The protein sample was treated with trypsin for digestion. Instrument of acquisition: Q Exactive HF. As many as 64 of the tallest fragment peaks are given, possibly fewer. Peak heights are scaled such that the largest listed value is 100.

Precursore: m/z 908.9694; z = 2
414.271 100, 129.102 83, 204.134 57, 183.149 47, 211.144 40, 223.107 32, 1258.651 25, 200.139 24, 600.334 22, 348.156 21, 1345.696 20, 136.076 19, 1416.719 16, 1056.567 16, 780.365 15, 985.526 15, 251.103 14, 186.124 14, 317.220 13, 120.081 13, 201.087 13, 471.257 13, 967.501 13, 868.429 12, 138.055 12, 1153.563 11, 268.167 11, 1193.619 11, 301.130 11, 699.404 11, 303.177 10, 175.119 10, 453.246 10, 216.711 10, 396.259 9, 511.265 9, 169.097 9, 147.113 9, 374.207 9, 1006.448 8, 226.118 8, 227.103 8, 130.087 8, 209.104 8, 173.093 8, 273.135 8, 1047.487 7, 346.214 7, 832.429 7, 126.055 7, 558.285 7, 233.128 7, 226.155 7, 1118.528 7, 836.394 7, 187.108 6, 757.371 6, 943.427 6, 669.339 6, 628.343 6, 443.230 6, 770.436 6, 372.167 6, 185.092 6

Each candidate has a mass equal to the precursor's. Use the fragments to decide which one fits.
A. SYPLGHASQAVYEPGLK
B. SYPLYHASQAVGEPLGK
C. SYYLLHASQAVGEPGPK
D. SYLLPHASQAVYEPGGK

Choice B, SYPLYHASQAVGEPLGK.

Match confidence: 99%
Fragment matches: y1-H2O at 129.102; y1-NH3 at 130.087; Imm-Y at 136.076; y1 at 147.113; y2-H2O at 186.124; y2-NH3 at 187.108; y2 at 204.134; a2 at 223.107; b2 at 251.103; PLG internal at 268.167; y3 at 317.220; b3 at 348.156; YHA internal at 372.167; YPL internal at 374.207; y4-H2O at 396.259; y4 at 414.271; b4-H2O at 443.230; PLYH internal at 511.265; y6 at 600.334; PLYHAS internal at 669.339; y7 at 699.404; y8 at 770.436; y10 at 985.526; b9 at 1047.487; y11 at 1056.567; b10 at 1118.528; y12 at 1193.619